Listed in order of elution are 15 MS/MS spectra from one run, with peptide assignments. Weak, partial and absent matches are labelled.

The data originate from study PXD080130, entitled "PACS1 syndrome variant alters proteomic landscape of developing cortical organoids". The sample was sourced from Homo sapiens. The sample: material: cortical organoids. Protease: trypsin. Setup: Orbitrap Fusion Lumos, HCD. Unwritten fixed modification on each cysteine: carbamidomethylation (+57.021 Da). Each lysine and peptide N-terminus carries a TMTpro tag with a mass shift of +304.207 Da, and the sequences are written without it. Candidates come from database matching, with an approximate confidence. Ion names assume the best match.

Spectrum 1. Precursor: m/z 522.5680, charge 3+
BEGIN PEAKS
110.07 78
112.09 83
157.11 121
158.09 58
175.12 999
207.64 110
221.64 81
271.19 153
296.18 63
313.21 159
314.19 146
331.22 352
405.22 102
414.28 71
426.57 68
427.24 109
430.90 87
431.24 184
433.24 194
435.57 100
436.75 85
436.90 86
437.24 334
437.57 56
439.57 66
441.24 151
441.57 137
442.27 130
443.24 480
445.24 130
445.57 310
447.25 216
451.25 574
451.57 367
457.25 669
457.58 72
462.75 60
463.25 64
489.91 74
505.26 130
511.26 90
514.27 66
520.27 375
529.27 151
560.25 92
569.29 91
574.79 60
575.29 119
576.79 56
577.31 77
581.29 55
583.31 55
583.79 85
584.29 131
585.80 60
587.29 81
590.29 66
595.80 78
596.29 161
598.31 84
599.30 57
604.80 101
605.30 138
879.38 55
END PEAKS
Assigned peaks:
ion	m/z
y(1) +R	175.12
y(2) +R	331.22
b(1) +H	442.27
b(1)++	221.64
y(1)-H2O	157.11
y(1)-NH3	158.09
y(2)-H2O	313.21
y(2)-NH3	314.19
a(1)	414.28
parent-H3PO4+++	489.91
immonium H	110.07
immonium R-NH3	112.09
Candidate sequences:
* HS[Phospho]SRTS[Phospho]DRR - 20%
* HS[Phospho]S[Phospho]RTSDRR - 20%
* HS[Phospho]SRT[Phospho]SDRR - 15%
* HSS[Phospho]RTS[Phospho]DRR - 15%
Measured neutral mass: 1564.682 Da

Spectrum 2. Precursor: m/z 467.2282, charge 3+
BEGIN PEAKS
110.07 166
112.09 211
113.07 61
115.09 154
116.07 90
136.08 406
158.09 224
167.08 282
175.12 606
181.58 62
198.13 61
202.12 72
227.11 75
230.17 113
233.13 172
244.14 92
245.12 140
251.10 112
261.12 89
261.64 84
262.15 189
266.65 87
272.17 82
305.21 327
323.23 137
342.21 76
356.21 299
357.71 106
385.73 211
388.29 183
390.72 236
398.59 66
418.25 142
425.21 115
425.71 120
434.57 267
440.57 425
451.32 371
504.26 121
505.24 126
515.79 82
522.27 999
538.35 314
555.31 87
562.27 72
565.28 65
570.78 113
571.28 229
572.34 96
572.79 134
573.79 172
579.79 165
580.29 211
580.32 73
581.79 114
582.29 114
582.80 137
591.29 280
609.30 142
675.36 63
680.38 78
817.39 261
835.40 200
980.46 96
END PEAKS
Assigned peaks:
ion	m/z
y(1) +R	175.12
y(2) +S	262.15
y(3) +Y	425.21
y(4) +P	522.27
y(4)++	261.64
b(2) +YS	555.31
b(3)++ +R	356.21
y(1)-NH3	158.09
y(2)-H2O	244.14
y(2)-NH3	245.12
y(4)-H2O	504.26
y(4)-NH3	505.24
y(5)-H3PO4	591.29
b(4)-H3PO4++	390.72
parent-H3PO4+++	434.57
immonium R-NH3	112.09
immonium Y	136.08
tag ion	305.21
Candidate sequences:
* YSRS[Phospho]PYSR - 99%
Modifications: phosphorylation on S4; Chemical formula: C52[13C]7H92N15[15N]2O20P; Precursor error: +0.7 ppm; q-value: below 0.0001; Measured neutral mass: 1398.663 Da; Order taken from the database: Y1-S2

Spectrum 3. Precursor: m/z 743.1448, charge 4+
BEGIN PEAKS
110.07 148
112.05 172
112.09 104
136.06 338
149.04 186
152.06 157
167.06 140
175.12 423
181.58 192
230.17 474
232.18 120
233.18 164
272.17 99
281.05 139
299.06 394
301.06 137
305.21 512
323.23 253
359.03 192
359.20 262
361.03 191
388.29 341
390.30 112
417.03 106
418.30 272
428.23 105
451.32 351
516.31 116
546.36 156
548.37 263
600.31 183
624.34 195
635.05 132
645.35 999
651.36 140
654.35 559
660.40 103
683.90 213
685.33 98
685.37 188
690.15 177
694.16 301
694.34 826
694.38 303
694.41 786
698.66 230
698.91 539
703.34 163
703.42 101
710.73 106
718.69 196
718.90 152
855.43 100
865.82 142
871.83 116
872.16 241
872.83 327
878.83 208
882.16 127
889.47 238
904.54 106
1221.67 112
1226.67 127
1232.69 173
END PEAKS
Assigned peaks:
ion	m/z
y(1) +R	175.12
y(3) +PS	359.20
b(1) +I	418.30
b(2) +Q	546.36
b(3) +N	660.40
b(5) +ND	889.47
y(4)-H3PO4	428.23
a(1)	390.30
immonium R-NH3	112.09
tag ion	305.21
Candidate sequences:
* IQNNDNVGKPKS[Phospho]RS[Phospho]PSR - 85%
Modifications: phosphorylation on S12 and phosphorylation on S14; Chemical formula: C101[13C]21H210N32[15N]6O42P2; Precursor error: +1.2 ppm; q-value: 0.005; Measured neutral mass: 2968.550 Da; Order taken from the database: N4-D5, N6-S14, P15-S16

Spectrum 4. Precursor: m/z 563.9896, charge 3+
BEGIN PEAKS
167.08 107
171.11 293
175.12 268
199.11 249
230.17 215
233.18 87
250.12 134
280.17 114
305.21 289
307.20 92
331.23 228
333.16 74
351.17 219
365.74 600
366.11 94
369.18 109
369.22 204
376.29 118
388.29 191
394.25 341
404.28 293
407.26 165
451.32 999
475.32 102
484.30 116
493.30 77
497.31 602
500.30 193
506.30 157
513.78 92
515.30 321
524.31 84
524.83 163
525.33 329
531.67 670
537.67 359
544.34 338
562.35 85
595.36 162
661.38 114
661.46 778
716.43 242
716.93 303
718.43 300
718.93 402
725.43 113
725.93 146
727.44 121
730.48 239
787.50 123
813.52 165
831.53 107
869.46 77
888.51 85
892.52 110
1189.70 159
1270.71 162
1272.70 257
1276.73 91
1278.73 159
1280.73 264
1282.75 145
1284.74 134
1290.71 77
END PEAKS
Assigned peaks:
ion	m/z
y(1) +R	175.12
y(7)++	524.83
b(1) +V	404.28
b(2) +A	475.32
b(3)-H3PO4	544.34
a(1)	376.29
tag ion	305.21
Candidate sequences:
* VAS[Phospho]PTSGVKR - 60%
* VASPTS[Phospho]GVKR - 20%
* VASPT[Phospho]SGVKR - 10%
Measured neutral mass: 1688.947 Da

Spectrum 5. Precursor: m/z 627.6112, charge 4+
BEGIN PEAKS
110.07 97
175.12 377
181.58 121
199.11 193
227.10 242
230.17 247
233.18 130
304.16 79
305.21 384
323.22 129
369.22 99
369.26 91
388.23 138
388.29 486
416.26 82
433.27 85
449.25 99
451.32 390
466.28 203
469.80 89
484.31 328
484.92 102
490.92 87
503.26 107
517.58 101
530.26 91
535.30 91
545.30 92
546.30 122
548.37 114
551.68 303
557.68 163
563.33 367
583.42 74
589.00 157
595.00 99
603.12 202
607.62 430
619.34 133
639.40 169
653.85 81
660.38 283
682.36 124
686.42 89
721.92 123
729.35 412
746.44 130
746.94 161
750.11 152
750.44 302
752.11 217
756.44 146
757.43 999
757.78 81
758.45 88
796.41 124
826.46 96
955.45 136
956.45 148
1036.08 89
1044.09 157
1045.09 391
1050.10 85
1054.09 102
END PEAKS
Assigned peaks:
ion	m/z
y(1) +R	175.12
y(3) +PP	369.22
y(4) +P	466.28
y(5) +P	563.33
y(6) +P	660.38
y(7) +P	757.43
b(2) +TE	535.30
b(3)++ +K	484.31
y(4)-NH3	449.25
y(5)-NH3	546.30
y(8)-H3PO4	826.46
y(11)-H3PO4++	721.92
parent-H3PO4++++	603.12
EKPS internal	746.44
tag ion	305.21
Candidate sequences:
* TEKPSKS[Phospho]PPPPPPR - 90%
* TEKPS[Phospho]KSPPPPPPR - 5%
Modifications: phosphorylation on S7; Chemical formula: C92[13C]21H187N22[15N]6O32P; Precursor error: +1.1 ppm; Measured neutral mass: 2506.416 Da; Order taken from the database: T1-E2, P4-S7

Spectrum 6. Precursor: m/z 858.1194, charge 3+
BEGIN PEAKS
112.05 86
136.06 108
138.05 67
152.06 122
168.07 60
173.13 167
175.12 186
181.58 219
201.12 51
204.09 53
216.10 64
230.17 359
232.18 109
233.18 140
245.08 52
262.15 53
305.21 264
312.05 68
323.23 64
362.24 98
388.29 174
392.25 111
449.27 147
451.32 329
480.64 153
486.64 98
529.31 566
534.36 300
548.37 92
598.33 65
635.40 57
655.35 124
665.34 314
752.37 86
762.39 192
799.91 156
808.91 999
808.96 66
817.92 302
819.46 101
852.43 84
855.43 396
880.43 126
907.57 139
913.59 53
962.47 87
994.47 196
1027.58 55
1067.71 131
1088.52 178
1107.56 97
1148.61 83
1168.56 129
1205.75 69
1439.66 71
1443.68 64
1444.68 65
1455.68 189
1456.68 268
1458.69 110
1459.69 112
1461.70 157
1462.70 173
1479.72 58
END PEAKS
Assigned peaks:
ion	m/z
y(1) +K	451.32
y(4) +PSK	1067.71
y(4)++	534.36
b(1) +S	392.25
b(4) +TGD	665.34
b(5) +S	752.37
b(6) +Q	880.43
b(7) +N	994.47
b(8) +L	1107.56
a(6)	852.43
tag ion	305.21
Candidate sequences:
* STGDSQNLGSSS[Phospho]PSKK - 75%
* STGDSQNLGS[Phospho]SSPSKK - 15%
* STGDSQNLGSS[Phospho]SPSKK - 10%
Measured neutral mass: 2571.336 Da

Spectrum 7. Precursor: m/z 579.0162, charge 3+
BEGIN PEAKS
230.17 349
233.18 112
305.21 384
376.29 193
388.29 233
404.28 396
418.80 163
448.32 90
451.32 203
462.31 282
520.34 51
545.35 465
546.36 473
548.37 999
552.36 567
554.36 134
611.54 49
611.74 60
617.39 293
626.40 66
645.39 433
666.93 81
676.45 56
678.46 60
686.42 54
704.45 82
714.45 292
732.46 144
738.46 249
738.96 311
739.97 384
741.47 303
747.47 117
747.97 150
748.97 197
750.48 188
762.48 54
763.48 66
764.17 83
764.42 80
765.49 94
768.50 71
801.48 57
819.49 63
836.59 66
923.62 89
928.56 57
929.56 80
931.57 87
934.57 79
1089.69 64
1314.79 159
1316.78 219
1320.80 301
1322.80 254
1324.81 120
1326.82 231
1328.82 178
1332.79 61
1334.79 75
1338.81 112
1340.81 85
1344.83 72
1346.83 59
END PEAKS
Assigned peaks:
ion	m/z
y(1) +K	451.32
y(2) +P	548.37
b(1) +V	404.28
b(2) +K	836.59
b(2)++	418.80
b(3) +S	923.62
b(3)++	462.31
y(3)-H3PO4	617.39
y(4)-H3PO4	714.45
y(5)-H3PO4	801.48
b(5)-H3PO4	1089.69
b(5)-H3PO4++	545.35
a(1)	376.29
parent-H3PO4+++	546.36
tag ion	305.21
Candidate sequences:
* VKSPS[Phospho]PK - 98%
Modifications: phosphorylation on S5; Chemical formula: C57[13C]21H135N12[15N]6O22P; Precursor error: +0.3 ppm; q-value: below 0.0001; Measured neutral mass: 1734.027 Da; Order taken from the database: P4-S5

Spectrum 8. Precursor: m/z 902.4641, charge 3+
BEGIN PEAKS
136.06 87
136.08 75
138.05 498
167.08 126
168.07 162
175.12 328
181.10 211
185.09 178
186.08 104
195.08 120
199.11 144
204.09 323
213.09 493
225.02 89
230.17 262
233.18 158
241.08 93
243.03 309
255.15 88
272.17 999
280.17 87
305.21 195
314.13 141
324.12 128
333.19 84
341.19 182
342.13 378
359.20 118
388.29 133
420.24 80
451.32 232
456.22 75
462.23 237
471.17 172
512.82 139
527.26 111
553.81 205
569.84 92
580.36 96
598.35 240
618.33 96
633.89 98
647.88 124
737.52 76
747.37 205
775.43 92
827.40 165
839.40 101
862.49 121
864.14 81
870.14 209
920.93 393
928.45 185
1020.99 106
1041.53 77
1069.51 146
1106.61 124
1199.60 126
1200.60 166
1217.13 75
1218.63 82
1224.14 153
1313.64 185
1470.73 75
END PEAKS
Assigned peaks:
ion	m/z
y(1) +R	175.12
y(2) +P	272.17
b(1) +K	737.52
b(4)++ +GTE	512.82
b(5)++ +N	569.84
b(6)++ +G	598.35
b(7)++ +V	647.88
y(2)-NH3	255.15
y(3)-H3PO4	341.19
y(4)-H3PO4	456.22
y(5)-H3PO4	527.26
y(8)-H3PO4	827.40
y(9)-H3PO4	928.45
y(10)-H3PO4	1041.53
y(12)-H3PO4	1199.60
y(13)-H3PO4	1313.64
b(10)-NH3++	775.43
tag ion	305.21
y(12)-H3PO4 M+1	1200.60
Candidate sequences:
* KGTENGVNGTLTSNVADS[Phospho]PR - 98%
Modifications: phosphorylation on S18; Chemical formula: C97[13C]14H188N29[15N]4O42P; Precursor error: +1.0 ppm; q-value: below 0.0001; Measured neutral mass: 2704.370 Da; Order taken from the database: G2-E4, N8-S18

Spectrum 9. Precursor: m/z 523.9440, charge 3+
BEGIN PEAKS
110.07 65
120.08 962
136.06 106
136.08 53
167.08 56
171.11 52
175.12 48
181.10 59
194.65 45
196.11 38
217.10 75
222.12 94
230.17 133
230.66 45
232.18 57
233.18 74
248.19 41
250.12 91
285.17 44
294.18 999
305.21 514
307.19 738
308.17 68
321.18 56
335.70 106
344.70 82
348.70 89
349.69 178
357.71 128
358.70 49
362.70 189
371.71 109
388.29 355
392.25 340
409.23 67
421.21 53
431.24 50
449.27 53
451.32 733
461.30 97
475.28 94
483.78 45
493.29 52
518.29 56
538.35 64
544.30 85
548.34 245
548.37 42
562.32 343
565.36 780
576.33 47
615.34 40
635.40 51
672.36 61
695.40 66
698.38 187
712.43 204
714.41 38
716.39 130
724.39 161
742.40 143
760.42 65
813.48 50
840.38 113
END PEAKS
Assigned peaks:
ion	m/z
y(1) +K	451.32
y(2) +N	565.36
y(3) +F	712.43
y(4) +T	813.48
b(1) +S	392.25
b(2) +T	493.29
y(2)-NH3	548.34
y(3)-NH3	695.40
b(2)-H2O	475.28
b(3)-H3PO4	562.32
b(5)-H3PO4	760.42
b(5)-H2O	840.38
immonium F	120.08
tag ion	305.21
Candidate sequences:
* STS[Phospho]PTFNK - 98%
Modifications: phosphorylation on S3; Chemical formula: C54[13C]14H111N12[15N]4O23P; Precursor error: +0.3 ppm; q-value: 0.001; Measured neutral mass: 1568.810 Da; Order taken from the database: S3-P4

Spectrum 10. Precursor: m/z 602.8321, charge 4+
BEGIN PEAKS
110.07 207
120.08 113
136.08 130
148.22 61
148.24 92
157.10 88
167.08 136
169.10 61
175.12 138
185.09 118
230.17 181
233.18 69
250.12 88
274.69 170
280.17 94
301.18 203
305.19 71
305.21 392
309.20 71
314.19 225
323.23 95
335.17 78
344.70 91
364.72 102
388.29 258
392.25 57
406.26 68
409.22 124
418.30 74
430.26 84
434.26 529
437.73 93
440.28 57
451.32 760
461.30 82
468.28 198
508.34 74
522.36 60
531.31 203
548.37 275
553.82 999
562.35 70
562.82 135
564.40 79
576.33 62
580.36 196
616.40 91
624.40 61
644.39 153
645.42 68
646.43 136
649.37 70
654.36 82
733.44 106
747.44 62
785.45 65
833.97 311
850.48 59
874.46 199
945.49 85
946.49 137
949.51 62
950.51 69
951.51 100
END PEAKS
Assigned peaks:
ion	m/z
y(1) +K	451.32
y(2) +P	548.37
y(2)++	274.69
b(1) +E	434.26
b(2) +P	531.31
b(3) +L	644.39
b(9)++	649.37
b(11)++ +PV	747.44
y(3)-H3PO4++	309.20
y(12)-H3PO4++	785.45
y(13)-H3PO4++	833.97
y(13)-NH3++	874.46
a(1)	406.26
a(3)	616.40
PGLTRE internal	654.36
tag ion	305.21
Candidate sequences:
* EPLPGLTREPVAES[Phospho]PK - 99%
Modifications: phosphorylation on S14; Chemical formula: C92[13C]14H177N22[15N]4O34P; Precursor error: -0.7 ppm; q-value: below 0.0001; Measured neutral mass: 2407.299 Da; Order taken from the database: P4-E9, P10-V11, A12-S14

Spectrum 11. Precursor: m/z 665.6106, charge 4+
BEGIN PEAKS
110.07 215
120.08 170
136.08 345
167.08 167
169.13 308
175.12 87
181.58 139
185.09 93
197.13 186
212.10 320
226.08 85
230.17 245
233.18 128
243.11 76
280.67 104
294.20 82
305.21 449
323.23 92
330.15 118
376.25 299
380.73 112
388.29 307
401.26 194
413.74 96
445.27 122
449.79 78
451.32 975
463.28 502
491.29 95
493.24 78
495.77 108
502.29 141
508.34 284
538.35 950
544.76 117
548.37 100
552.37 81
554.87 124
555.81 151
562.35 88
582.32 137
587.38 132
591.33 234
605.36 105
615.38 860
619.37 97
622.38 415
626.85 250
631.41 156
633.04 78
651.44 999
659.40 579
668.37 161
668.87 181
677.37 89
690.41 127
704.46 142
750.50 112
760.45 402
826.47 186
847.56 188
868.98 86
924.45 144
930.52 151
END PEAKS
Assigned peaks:
ion	m/z
y(1) +K	451.32
y(2) +S	538.35
y(3) +L	651.44
y(4) +V	750.50
y(5) +P	847.56
b(1) +A	376.25
b(2) +S	463.28
b(4) +PV	659.40
b(5) +T	760.45
b(2)-H2O	445.27
b(7)-H3PO4	930.52
a(4)	631.41
tag ion	305.21
Candidate sequences:
* ASPVTTS[Phospho]PTAATTQNPVLSK - 75%
* ASPVTT[Phospho]SPTAATTQNPVLSK - 15%
Measured neutral mass: 2658.413 Da

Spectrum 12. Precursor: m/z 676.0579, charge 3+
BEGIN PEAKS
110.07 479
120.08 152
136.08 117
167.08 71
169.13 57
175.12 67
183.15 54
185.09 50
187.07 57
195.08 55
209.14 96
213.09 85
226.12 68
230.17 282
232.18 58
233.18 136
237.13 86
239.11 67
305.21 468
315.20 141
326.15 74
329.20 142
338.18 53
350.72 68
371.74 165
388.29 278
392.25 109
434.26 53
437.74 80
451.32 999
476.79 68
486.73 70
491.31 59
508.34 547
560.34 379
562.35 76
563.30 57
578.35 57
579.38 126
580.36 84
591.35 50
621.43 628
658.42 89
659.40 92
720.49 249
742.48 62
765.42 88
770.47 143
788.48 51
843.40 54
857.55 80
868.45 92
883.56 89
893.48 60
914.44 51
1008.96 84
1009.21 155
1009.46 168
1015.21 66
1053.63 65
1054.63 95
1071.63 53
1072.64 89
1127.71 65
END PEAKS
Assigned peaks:
ion	m/z
y(1) +K	451.32
y(2) +G	508.34
y(3) +L	621.43
y(4) +V	720.49
y(5) +H	857.55
b(1) +S	392.25
b(2) +V	491.31
b(5) +S[Phospho]PL	868.45
b(3)-H3PO4	560.34
b(5)-H3PO4	770.47
b(6)-H3PO4	883.56
b(8)-H3PO4	1071.63
HV-CO internal	209.14
HV internal	237.13
TH internal	239.11
STH internal	326.15
THV internal	338.18
immonium H	110.07
tag ion	305.21
Candidate sequences:
* SVS[Phospho]PLLSTHVLGK - 98%
Modifications: phosphorylation on S3; Chemical formula: C76[13C]14H155N18[15N]4O27P; Precursor error: -0.1 ppm; Measured neutral mass: 2025.152 Da; Order taken from the database: S3-L5, L6-T8

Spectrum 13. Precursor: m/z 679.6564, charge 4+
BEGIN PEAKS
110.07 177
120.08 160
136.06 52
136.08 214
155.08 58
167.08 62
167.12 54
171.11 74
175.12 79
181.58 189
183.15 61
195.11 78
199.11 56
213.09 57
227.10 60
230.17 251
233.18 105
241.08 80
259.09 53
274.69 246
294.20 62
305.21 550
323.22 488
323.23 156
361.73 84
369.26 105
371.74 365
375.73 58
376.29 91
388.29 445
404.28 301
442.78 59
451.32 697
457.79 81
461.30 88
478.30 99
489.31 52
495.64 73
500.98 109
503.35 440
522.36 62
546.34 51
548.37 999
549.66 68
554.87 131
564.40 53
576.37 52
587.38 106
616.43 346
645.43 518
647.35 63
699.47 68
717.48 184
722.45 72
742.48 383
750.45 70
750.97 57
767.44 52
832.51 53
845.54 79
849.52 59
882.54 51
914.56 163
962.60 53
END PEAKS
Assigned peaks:
ion	m/z
y(1) +K	451.32
y(2) +P	548.37
y(2)++	274.69
y(3) +P	645.43
y(3)++	323.22
y(4) +P	742.48
y(4)++	371.74
b(1) +V	404.28
b(2) +V	503.35
b(3) +I	616.43
b(4) +T	717.48
b(5) +Q	845.54
b(4)-H2O	699.47
b(6)-H3PO4	914.56
b(9)-H3PO4++	750.97
b(10)-H3PO4++	832.51
a(1)	376.29
PG internal	155.08
PP-CO internal	167.12
PP internal	195.11
PGK internal	587.38
PGKY internal	750.45
PGKYV internal	849.52
PGKYVL internal	962.60
immonium Y	136.08
tag ion	305.21
Candidate sequences:
* VVITQS[Phospho]PGKYVLPPPK - 99%
Modifications: phosphorylation on S6; Chemical formula: C106[13C]21H211N22[15N]6O33P; Precursor error: +0.3 ppm; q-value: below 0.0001; Measured neutral mass: 2714.596 Da; Order taken from the database: S6-L12

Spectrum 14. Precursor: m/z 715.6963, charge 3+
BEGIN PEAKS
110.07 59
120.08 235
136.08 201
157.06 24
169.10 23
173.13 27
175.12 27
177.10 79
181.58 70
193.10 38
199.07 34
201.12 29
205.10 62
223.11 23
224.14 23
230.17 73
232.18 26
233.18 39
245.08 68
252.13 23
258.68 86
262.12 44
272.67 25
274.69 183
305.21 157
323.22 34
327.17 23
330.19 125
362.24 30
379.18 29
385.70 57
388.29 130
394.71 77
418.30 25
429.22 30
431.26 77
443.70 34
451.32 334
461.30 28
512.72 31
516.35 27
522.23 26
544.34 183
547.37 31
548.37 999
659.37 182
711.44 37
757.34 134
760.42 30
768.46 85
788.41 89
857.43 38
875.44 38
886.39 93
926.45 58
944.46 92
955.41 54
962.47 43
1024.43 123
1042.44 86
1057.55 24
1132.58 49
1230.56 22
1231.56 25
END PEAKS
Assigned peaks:
ion	m/z
y(1) +K	451.32
y(2) +P	548.37
y(2)++	274.69
y(3) +Y	711.44
y(4) +G	768.46
b(1) +G	362.24
b(4) +S[Phospho]LD	757.34
b(5) +E	886.39
b(9)	1230.56
b(2)-H3PO4	431.26
b(3)-H3PO4	544.34
b(4)-H3PO4	659.37
b(5)-H3PO4	788.41
b(6)-H3PO4	875.44
b(6)-H2O	955.41
b(7)-H3PO4	962.47
b(7)-H2O	1042.44
b(9)-H3PO4	1132.58
SL-CO internal	173.13
GF-CO internal	177.10
SL internal	201.12
GF internal	205.10
DE internal	245.08
GFG internal	262.12
immonium F	120.08
immonium Y	136.08
tag ion	305.21
b(9) M+1	1231.56
Candidate sequences:
* GS[Phospho]LDESSLGFGYPK - 99%
Modifications: phosphorylation on S2; Chemical formula: C81[13C]14H148N17[15N]4O32P; Precursor error: -0.8 ppm; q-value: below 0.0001; Measured neutral mass: 2144.067 Da; Order taken from the database: S2-D4, S6-G9

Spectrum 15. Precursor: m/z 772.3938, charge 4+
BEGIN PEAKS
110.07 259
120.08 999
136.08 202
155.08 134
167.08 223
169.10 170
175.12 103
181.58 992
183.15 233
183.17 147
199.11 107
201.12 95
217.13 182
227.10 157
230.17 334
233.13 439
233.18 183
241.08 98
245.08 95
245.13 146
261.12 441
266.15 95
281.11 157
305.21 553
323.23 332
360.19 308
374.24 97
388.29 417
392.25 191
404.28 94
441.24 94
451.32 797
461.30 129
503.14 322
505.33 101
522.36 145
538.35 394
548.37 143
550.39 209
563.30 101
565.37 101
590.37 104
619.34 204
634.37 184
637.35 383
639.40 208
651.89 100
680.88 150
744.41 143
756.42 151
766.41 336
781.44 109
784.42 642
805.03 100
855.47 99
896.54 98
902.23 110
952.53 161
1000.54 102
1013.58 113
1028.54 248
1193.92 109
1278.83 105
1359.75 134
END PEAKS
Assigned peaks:
ion	m/z
y(1) +K	451.32
y(2) +S	538.35
y(3) +T	639.40
y(5) +SE	855.47
y(6) +P	952.53
b(1) +S	392.25
b(4) +TGS	637.35
b(5) +F	784.42
b(7) +PF	1028.54
y(11)-H3PO4	1359.75
b(4)-H2O	619.34
b(5)-H2O	766.41
a(5)	756.42
a(7)	1000.54
PYV internal	360.19
immonium F	120.08
immonium Y	136.08
tag ion	305.21
Candidate sequences:
* STGSFPFPYVLEPLGAS[Phospho]PSETSK - 75%
* STGSFPFPY[Phospho]VLEPLGASPSETSK - 15%
Measured neutral mass: 3085.546 Da